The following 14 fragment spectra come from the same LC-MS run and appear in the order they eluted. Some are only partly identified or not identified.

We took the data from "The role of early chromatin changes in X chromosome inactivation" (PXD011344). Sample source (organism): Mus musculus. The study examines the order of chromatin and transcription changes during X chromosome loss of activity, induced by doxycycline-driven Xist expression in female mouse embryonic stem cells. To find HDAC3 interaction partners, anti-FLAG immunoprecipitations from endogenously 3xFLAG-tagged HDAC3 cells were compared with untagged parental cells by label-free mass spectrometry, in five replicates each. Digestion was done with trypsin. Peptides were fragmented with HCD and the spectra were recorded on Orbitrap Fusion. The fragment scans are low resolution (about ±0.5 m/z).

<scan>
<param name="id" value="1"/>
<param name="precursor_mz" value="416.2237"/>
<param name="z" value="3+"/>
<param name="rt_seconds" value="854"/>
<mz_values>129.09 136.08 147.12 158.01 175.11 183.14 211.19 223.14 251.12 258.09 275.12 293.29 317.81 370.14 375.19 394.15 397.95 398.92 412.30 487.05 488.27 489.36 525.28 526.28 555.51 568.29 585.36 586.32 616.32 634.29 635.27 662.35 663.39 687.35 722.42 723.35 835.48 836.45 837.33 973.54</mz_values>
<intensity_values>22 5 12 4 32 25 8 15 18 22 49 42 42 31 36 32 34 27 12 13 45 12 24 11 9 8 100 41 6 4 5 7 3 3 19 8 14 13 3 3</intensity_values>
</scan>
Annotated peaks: 175.11 is y1, 375.19 is y3, 488.27 is y4, 585.36 is y5, 293.29 is y5²⁺, 722.42 is y6, 835.48 is y7, 487.05 is y8²⁺, 555.51 is y9²⁺, 275.12 is b2, 412.30 is b3, 525.28 is b4, 662.35 is b5, 158.01 is y1-NH3, 568.29 is y5-NH3, 258.09 is b2-NH3, 129.09 is b2-H2O²⁺, 394.15 is b3-H2O, 489.36 is y4 M+1, 526.28 is b4 M+1, 586.32 is y5 M+1, 663.39 is b5 M+1, 723.35 is y6 M+1
Sequence: HHHLHPLAER
Match confidence: firm

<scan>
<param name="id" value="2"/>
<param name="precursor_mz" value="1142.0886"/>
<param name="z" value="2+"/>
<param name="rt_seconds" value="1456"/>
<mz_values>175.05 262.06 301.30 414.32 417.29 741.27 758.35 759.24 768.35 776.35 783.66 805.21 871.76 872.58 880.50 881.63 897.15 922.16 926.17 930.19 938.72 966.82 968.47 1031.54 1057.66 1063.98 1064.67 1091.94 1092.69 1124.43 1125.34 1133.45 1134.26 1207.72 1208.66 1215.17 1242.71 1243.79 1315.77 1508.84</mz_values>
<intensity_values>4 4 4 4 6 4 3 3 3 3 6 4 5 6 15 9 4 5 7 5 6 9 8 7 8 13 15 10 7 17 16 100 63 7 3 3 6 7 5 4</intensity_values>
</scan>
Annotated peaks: 175.05 is y1, 417.29 is y3, 1315.77 is y12, 871.76 is y16²⁺, 1063.98 is y19²⁺, 414.32 is b3, 968.47 is b8, 1133.45 is precursor-H2O²⁺
Sequence: RQEQLSPEGTLPASRTDEIR
Match confidence: good

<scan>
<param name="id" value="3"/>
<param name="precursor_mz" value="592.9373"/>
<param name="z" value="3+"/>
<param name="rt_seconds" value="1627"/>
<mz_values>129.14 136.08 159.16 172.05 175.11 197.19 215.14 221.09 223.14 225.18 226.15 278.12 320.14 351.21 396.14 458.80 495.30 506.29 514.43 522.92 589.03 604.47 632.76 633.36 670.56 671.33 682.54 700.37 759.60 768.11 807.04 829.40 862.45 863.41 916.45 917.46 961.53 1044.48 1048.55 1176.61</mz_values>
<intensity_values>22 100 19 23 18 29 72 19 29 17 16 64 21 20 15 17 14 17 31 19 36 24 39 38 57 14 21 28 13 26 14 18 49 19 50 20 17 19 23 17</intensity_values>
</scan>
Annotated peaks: 175.11 is y1, 278.12 is y2, 197.19 is y3²⁺, 506.29 is y4, 700.37 is y6, 829.40 is y7, 916.45 is y8, 458.80 is y8²⁺, 1044.48 is y9, 522.92 is y9²⁺, 604.47 is y10²⁺, 632.76 is y11²⁺, 682.54 is y12²⁺, 768.11 is y14²⁺, 225.18 is b2-H2O, 396.14 is b4-H2O, 495.30 is b5-H2O, 215.14 is a2, 136.08 is Imm-Y, 917.46 is y8 M+1
Sequence: EIGNVGYQSEGHLDCR
Match confidence: firm

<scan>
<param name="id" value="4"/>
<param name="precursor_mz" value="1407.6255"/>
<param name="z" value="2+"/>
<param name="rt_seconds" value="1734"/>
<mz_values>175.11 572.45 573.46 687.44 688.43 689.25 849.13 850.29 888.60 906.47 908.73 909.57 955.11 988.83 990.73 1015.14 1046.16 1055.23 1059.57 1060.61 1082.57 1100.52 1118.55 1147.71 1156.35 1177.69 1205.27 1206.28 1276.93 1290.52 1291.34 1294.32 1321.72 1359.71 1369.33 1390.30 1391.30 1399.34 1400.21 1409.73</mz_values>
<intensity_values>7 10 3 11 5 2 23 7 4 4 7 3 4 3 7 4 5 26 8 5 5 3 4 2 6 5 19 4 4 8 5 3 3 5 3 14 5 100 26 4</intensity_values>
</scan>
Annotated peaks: 175.11 is y1, 572.45 is y4, 687.44 is y5, 1059.57 is y8, 849.13 is y14²⁺, 955.11 is y16²⁺, 990.73 is y17²⁺, 1055.23 is y18²⁺, 1294.32 is y22²⁺, 1118.55 is b10, 1046.16 is y18-H2O²⁺, 1100.52 is b10-H2O, 1060.61 is y8 M+1
Sequence: QVFESDEAPDGSSYQDEQDDLKRR
Match confidence: good

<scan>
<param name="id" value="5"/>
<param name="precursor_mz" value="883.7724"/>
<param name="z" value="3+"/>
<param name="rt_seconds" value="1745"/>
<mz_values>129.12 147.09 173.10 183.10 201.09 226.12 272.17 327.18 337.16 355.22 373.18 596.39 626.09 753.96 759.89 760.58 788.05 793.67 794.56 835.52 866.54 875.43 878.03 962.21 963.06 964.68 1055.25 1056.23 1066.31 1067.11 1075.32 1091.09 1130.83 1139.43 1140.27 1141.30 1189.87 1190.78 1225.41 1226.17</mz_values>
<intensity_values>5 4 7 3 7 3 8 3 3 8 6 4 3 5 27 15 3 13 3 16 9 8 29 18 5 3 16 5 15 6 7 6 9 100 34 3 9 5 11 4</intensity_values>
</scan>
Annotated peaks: 147.09 is y1, 962.21 is y19²⁺, 1055.25 is y20²⁺, 1139.43 is y22²⁺, 1189.87 is y23²⁺, 793.67 is y23³⁺, 1225.41 is y24²⁺, 201.09 is b2, 272.17 is b3, 373.18 is b4, 129.12 is y1-H2O, 183.10 is b2-H2O, 355.22 is b4-H2O, 173.10 is a2, 878.03 is precursor-H2O³⁺
Sequence: EAATPAWGLEQRPGAAERPEAGAADK
Match confidence: tentative

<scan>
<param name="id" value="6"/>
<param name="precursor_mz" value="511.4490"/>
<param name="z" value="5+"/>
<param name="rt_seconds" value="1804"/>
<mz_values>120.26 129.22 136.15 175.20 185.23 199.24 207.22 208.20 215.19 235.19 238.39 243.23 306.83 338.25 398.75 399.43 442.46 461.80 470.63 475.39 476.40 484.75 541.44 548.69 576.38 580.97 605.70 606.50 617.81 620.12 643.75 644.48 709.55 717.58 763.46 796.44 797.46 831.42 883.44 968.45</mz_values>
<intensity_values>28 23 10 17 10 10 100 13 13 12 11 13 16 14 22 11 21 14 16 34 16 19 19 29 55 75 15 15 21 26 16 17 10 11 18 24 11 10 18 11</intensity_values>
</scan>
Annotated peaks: 175.20 is y1, 338.25 is y2, 475.39 is y3, 238.39 is y3²⁺, 306.83 is y4²⁺, 796.44 is y6, 398.75 is y6²⁺, 883.44 is y7, 442.46 is y7²⁺, 620.12 is y10²⁺, 235.19 is b2, 207.22 is a2, 120.26 is Imm-F, 136.15 is Imm-Y, 797.46 is y6 M+1
Sequence: SFESVDREDHIELLSPSHHYR
Match confidence: good

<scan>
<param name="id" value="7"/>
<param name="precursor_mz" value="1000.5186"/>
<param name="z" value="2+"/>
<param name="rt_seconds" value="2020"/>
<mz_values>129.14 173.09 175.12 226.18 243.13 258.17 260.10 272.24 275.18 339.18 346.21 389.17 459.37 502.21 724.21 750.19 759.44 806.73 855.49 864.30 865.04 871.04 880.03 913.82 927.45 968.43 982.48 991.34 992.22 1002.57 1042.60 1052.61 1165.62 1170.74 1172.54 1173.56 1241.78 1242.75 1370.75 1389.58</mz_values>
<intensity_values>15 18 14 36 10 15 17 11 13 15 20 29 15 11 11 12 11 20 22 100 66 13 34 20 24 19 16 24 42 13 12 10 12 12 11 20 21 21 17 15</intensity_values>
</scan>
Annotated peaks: 275.18 is y2, 346.21 is y3, 459.37 is y4, 1042.60 is y9, 1170.74 is y10, 1241.78 is y11, 1370.75 is y12, 750.19 is y13²⁺, 806.73 is y14²⁺, 871.04 is y15²⁺, 260.10 is b2, 389.17 is b3, 502.21 is b4, 759.44 is b6, 927.45 is b16²⁺, 129.14 is y1-H2O, 258.17 is y2-NH3, 243.13 is b2-NH3, 991.34 is precursor-H2O²⁺
Sequence: MQELQEAQNARIEIAQK
Match confidence: firm

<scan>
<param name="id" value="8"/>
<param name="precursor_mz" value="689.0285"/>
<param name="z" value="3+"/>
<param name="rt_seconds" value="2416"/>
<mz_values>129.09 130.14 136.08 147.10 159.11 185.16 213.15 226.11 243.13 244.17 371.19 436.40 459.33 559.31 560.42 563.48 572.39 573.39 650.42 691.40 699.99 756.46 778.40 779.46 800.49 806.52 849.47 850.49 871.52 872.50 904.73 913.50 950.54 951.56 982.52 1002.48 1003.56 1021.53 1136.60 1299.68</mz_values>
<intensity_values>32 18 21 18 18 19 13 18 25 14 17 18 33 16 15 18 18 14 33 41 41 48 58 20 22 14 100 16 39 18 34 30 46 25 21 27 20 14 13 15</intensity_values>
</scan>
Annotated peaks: 563.48 is y5, 691.40 is y7, 778.40 is y8, 849.47 is y9, 950.54 is y10, 904.73 is y20²⁺, 129.09 is b2²⁺, 559.31 is b6, 800.49 is b9, 871.52 is b10, 436.40 is b10²⁺, 1002.48 is b11, 779.46 is y8 M+1, 850.49 is y9 M+1, 872.50 is b10 M+1, 951.56 is y10 M+1, 1003.56 is b11 M+1
Sequence: KQSGSAAGLAMITASGATVTSR
Match confidence: firm

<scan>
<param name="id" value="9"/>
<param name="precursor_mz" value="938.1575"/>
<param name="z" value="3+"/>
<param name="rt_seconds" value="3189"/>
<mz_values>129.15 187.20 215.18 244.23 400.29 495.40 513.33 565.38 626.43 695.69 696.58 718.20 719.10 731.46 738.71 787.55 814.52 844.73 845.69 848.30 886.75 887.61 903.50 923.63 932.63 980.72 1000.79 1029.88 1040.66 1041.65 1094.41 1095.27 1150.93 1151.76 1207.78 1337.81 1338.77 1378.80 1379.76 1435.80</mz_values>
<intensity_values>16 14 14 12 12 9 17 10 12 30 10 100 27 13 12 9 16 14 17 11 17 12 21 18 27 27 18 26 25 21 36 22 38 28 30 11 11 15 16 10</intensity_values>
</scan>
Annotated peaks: 787.55 is y7, 844.73 is y15²⁺, 1029.88 is y19²⁺, 1094.41 is y20²⁺, 1150.93 is y21²⁺, 400.29 is b4, 513.33 is b5, 626.43 is b6, 495.40 is b5-H2O, 129.15 is a2, 244.23 is a3
Sequence: VGDKLLEVNGVALQDAEHHEAVEALR
Match confidence: good

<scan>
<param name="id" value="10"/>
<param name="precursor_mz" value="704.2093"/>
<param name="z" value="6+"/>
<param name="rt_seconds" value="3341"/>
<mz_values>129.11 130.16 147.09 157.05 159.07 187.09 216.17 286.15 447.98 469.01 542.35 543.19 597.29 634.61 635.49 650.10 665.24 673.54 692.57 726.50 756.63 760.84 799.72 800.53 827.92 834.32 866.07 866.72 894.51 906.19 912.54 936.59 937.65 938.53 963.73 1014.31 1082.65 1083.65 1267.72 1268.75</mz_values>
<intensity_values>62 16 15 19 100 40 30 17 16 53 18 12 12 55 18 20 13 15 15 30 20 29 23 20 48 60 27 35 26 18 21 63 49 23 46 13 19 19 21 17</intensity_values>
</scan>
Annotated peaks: 147.09 is y1, 726.50 is y6, 936.59 is y8, 469.01 is y8²⁺, 1083.65 is y9, 1267.72 is y11, 634.61 is y11²⁺, 187.09 is b2, 286.15 is b3, 597.29 is b6, 912.54 is b9, 1082.65 is b11, 129.11 is y1-H2O, 894.51 is b9-H2O, 159.07 is a2, 1268.75 is y11 M+1
Sequence: SVVSHSLTTLGVEVSKPPPQHDKIEASEPSFPLHESILK
Match confidence: good

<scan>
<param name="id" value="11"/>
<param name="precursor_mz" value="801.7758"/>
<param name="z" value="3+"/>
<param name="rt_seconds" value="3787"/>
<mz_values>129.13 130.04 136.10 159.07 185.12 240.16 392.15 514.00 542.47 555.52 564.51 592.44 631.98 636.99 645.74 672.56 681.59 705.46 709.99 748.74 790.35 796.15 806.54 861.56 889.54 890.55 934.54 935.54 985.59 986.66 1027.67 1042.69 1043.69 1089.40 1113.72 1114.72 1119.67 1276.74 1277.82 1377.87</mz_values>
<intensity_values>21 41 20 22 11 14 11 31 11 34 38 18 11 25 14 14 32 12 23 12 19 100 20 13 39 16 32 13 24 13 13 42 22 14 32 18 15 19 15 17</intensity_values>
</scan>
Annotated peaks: 985.59 is y9, 1042.69 is y10, 1113.72 is y11, 1276.74 is y12, 1377.87 is y13, 889.54 is b8, 514.00 is b9²⁺, 564.51 is b10²⁺, 645.74 is b11²⁺, 681.59 is b12²⁺, 709.99 is b13²⁺, 636.99 is b11-H2O²⁺, 672.56 is b12-H2O²⁺, 861.56 is a8, 796.15 is precursor-H2O³⁺, 136.10 is Imm-Y, 890.55 is b8 M+1, 986.66 is y9 M+1, 1043.69 is y10 M+1, 1114.72 is y11 M+1, 1277.82 is y12 M+1
Sequence: QRYGASLLHTYAGPSLLVLSTR
Match confidence: good

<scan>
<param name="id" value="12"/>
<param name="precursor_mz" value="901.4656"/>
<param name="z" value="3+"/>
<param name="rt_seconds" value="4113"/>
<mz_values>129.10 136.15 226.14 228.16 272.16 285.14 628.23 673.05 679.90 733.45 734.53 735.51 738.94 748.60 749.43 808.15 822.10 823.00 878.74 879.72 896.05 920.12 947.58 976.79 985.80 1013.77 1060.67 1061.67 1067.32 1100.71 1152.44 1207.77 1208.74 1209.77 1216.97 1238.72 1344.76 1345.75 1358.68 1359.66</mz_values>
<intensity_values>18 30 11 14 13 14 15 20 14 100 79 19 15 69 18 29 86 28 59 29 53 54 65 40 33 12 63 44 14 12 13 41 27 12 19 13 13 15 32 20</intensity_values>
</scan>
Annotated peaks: 272.16 is y2, 733.45 is y6, 947.58 is y8, 1060.67 is y9, 1207.77 is y10, 1344.76 is y11, 673.05 is y11²⁺, 228.16 is b2, 285.14 is b3, 1358.68 is b13, 679.90 is b13²⁺, 748.60 is b14²⁺, 822.10 is b15²⁺, 878.74 is b16²⁺, 985.80 is b18²⁺, 920.12 is b17-H2O²⁺, 1152.44 is b21²⁺ or y20-H2O²⁺, 1061.67 is y9 M+1, 1208.74 is y10 M+1, 1359.66 is b13 M+1
Sequence: ARGPPFSDLASMQHFITLPHVQPR
Match confidence: good

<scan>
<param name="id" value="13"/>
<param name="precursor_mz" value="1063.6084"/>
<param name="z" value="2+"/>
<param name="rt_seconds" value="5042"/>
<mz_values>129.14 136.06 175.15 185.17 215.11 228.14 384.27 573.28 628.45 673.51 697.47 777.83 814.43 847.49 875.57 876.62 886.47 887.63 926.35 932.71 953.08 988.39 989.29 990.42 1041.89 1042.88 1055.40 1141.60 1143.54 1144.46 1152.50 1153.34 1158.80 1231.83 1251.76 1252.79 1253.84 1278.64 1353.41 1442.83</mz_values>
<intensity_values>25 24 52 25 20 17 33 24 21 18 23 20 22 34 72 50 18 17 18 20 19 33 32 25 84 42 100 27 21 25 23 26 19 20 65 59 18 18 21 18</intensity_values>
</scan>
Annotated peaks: 175.15 is y1, 875.57 is y7, 1231.83 is y11, 228.14 is b2, 384.27 is b3, 1251.76 is b12, 876.62 is y7 M+1, 1252.79 is b12 M+1
Sequence: INRLSTPIAGLDNINVFLR
Match confidence: good

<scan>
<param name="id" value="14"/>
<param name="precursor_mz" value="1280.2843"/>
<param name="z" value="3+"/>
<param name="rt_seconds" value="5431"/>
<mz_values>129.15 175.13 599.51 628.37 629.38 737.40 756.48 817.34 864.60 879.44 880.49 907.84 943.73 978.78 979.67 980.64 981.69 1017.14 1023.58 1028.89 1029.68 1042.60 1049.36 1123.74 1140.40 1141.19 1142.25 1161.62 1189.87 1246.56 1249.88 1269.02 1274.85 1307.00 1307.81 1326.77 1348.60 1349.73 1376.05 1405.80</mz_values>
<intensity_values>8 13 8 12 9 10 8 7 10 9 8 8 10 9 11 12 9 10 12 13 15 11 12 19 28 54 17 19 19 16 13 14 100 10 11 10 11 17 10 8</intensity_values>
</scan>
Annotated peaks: 175.13 is y1, 756.48 is y6, 1348.60 is y11, 864.60 is y14²⁺, 907.84 is y15²⁺, 943.73 is y16²⁺, 978.78 is y17²⁺, 1405.80 is y24²⁺, 1042.60 is y26³⁺, 1161.62 is y29³⁺, 1029.68 is b8, 1189.87 is b20²⁺, 1246.56 is b21²⁺, 1274.85 is b22²⁺, 1141.19 is b29³⁺, 1028.89 is y18²⁺ or b26³⁺
Sequence: ELDDLEQWIQEREVVAASHELGQDYEHVTMLR
Match confidence: good